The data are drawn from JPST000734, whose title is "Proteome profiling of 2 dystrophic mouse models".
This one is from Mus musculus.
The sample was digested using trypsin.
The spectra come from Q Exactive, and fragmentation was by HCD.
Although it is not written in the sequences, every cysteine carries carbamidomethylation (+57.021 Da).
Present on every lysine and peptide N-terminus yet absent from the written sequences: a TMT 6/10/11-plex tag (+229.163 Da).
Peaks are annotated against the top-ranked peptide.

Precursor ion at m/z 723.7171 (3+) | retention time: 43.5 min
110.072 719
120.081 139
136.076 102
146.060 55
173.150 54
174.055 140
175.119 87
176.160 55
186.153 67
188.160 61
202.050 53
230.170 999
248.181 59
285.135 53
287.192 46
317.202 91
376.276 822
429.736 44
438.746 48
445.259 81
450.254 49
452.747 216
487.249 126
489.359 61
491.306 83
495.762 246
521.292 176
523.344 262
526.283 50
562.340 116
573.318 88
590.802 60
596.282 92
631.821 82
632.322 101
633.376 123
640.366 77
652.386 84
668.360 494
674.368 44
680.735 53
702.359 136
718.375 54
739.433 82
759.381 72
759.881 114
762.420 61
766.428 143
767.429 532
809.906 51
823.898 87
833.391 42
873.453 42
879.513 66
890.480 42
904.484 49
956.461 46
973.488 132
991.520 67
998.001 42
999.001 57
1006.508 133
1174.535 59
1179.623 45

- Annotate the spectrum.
  120.08 imm F, 230.17 tag ion, 317.20 b1, 376.28 y1, 429.74 b5++, 445.26 b2, 487.25 b6++, 523.34 y2, 573.32 b3, 596.28 b7++, 652.39 y3, 674.37 a4, 702.36 b4, 759.38 b10++, 759.88 b10++ isotope, 766.43 y4, 823.90 b11++, 879.51 y5, 956.46 b6-NH3, 973.49 b6, 1174.54 b7-NH3, 1179.62 y7-NH3

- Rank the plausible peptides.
  SQQERDW[Dioxidation]VLNEFK, probability 90%

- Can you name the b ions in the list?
  b1, b2, b3, b4, b5, b6, b7, b10 and b11.

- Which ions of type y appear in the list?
  y1, y2, y3, y4 and y5.

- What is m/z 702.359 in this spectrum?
  m/z 702.359 is due to b4, that is, the first 4 residues (SQQE), charge 1+.

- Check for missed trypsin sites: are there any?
  The sequence shows 1: after R5.